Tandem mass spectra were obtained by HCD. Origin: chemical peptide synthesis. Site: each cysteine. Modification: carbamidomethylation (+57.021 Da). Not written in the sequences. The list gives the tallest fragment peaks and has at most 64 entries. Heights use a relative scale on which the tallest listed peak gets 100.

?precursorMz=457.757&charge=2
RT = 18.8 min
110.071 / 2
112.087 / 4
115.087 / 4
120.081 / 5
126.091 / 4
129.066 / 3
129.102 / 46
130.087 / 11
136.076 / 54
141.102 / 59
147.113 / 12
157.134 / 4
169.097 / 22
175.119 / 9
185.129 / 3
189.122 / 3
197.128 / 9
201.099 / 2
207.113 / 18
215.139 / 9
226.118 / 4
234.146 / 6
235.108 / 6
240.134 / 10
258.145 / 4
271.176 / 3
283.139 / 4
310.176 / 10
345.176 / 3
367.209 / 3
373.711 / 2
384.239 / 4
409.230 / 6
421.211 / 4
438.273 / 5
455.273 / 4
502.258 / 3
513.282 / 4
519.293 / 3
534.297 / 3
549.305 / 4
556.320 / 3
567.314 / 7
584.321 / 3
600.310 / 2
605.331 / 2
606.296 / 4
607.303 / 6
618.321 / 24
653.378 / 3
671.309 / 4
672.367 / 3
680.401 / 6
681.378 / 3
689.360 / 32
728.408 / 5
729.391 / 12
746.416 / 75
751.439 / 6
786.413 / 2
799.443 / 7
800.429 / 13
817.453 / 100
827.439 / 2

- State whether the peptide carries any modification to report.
  None.

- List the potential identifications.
  PAGGIRESK 0.99

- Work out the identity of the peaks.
  immonium R-NH3	112.09
int(AG)	129.07
y1-H2O	129.10
y1-NH3	130.09
a2	141.10
y1	147.11
b2	169.10
b3	226.12
y2	234.15
b4	283.14
y3-H2O	345.18
y7(2+)	373.71
int(GGIR)	384.24
y8(2+)	409.23
y4-NH3	502.26
y4	519.29
y6-NH3	672.37
y7-H2O	728.41
y7-NH3	729.39
y7	746.42
y8-H2O	799.44
y8-NH3	800.43
y8	817.45

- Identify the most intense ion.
  m/z: 817.453 | Ion: y8 | Description: the last 8 residues (AGGIRESK), charge 1+

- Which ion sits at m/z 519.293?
  What appears at m/z 519.293 is y4, namely the last 4 residues (RESK), charge 1+.

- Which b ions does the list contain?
  b2, b3 and b4.

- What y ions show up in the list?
  y1, y2, y4, y7 and y8.